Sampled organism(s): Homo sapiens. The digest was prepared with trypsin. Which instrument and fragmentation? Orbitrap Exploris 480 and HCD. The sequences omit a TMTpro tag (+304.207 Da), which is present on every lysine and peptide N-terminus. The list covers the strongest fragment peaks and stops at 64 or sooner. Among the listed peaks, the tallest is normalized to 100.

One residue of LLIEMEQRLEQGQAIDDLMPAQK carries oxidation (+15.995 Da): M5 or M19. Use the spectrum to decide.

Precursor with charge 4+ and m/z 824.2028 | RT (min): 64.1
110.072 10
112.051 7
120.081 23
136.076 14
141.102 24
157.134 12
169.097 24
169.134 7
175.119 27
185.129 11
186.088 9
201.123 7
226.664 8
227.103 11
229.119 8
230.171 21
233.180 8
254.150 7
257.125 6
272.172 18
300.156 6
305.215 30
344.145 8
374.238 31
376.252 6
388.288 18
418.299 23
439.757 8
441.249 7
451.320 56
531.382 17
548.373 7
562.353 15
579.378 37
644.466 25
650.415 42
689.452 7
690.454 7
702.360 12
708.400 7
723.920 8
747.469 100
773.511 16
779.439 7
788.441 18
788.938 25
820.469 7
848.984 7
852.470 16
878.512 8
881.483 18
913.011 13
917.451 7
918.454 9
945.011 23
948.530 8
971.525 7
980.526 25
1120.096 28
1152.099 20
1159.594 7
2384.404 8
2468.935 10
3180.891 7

The answer is M5, corresponding to LLIEM(ox)EQRLEQGQAIDDLMPAQK. b13++ at 945.011, b14++ at 980.526 and b17++ at 1152.099 will fit M5 but will not fit M19.

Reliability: almost certain, 99%
Matched peaks:
141.102	internal PA-CO
157.134	internal AI-CO
169.097	internal PA
185.129	internal AI
186.088	internal QG
201.123	internal ID-CO
229.119	internal ID
257.125	internal GQA
300.156	internal AID
305.215	whole tag
344.145	internal IDD
374.238	y4++
418.299	b1
439.757	y5++
451.320	y1
531.382	b2
562.353	y2-NH3
579.378	y2
644.466	b3
650.415	y3
723.920	b9++
747.469	y4
773.511	b4
779.439	b10-H2O++
788.441	b10++
788.938	b10++ isotope
852.470	b11++
878.512	y5
945.011	b13++
971.525	b14-H2O++
980.526	b14++
1152.099	b17++